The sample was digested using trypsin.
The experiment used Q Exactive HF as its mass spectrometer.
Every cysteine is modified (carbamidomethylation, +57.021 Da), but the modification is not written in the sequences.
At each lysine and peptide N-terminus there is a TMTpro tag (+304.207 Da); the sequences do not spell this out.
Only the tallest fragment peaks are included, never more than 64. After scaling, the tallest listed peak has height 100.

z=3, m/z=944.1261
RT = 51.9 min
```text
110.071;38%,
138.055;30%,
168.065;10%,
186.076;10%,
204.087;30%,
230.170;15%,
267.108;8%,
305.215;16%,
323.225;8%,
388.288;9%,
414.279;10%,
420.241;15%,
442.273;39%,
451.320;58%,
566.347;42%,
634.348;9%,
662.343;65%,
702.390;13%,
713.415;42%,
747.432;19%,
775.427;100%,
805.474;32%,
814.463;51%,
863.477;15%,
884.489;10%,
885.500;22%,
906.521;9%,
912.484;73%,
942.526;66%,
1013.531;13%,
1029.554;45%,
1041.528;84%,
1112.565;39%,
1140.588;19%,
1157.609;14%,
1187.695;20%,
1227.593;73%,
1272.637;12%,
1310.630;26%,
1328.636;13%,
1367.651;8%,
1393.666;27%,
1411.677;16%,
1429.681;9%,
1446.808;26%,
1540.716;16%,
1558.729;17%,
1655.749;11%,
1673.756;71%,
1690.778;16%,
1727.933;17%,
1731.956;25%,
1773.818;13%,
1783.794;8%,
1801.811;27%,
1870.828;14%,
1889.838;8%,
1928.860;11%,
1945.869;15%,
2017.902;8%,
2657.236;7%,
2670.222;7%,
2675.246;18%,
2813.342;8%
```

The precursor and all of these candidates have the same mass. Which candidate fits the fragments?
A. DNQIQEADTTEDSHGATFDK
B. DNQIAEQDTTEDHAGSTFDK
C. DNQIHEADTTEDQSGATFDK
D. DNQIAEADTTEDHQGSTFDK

Chosen: C (DNQIHEADTTEDQSGATFDK).

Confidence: confident, 99%
Marked peaks:
  110.071 immonium H
  267.108 HE internal
  305.215 whole tag
  420.241 b1+
  451.320 y1+
  566.347 y2+
  634.348 a3+
  662.343 b3+
  713.415 y3+
  747.432 a4+
  775.427 b4+
  814.463 y4+
  884.489 a5+
  885.500 y5+
  912.484 b5+
  942.526 y6+
  1013.531 a6+
  1029.554 y7+
  1041.528 b6+
  1112.565 b7+
  1140.588 y8-NH3+
  1157.609 y8+
  1227.593 b8+
  1272.637 y9+
  1310.630 b9-H2O+
  1328.636 b9+
  1411.677 b10-H2O+
  1429.681 b10+
  1540.716 b11-H2O+
  1558.729 b11+
  1655.749 b12-H2O+
  1673.756 b12+
  1773.818 a13+
  1783.794 b13-H2O+
  1801.811 b13+
  1870.828 b14-H2O+
  1945.869 b15+